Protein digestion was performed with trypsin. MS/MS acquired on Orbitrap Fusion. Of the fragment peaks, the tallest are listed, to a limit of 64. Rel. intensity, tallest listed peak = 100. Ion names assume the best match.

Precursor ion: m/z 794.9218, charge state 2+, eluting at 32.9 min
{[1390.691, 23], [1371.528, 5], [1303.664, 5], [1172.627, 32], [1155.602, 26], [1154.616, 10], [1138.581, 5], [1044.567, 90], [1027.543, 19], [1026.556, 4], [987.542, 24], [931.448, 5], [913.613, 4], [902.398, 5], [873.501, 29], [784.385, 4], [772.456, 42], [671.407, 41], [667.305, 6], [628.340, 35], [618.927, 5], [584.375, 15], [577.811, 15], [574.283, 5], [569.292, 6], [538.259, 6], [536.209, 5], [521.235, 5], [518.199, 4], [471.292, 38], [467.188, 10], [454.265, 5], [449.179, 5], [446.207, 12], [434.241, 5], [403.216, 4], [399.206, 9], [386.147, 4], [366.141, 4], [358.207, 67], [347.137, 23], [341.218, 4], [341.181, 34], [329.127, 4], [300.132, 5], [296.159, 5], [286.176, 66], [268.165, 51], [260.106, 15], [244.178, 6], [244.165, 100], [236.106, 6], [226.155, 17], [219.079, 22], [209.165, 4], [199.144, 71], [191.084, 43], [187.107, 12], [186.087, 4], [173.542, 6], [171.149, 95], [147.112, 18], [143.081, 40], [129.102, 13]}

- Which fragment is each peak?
  y1-H2O 129.102, y1 147.112, a2 171.149, internal QG 186.087, internal VS 187.107, internal SM-CO 191.084, b2 199.144, internal SM 219.079, y2-H2O 226.155, y2 244.165, internal MQ 260.106, b3-H2O 268.165, b3 286.176, internal QGN 300.132, internal SMQ-H2O 329.127, y3-NH3 341.181, internal IIN 341.218, internal SMQ 347.137, y3 358.207, b4-H2O 399.206, internal TTSI 403.216, internal VSMQ 446.207, y4-NH3 454.265, y4 471.292, y11-H2O++ 577.811, y5 584.375, y6 671.407, y7 772.456, y8 873.501, y9 987.542, y10-H2O 1026.556, y10-NH3 1027.543, y10 1044.567, y11-H2O 1154.616, y11-NH3 1155.602, y11 1172.627, y12 1303.664, y13 1390.691

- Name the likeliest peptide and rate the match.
  1. VVSMQGNTTSIINPK | 99%

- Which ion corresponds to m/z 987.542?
  m/z 987.542 is identified as y9, representing the last 9 residues (NTTSIINPK), charge 1+.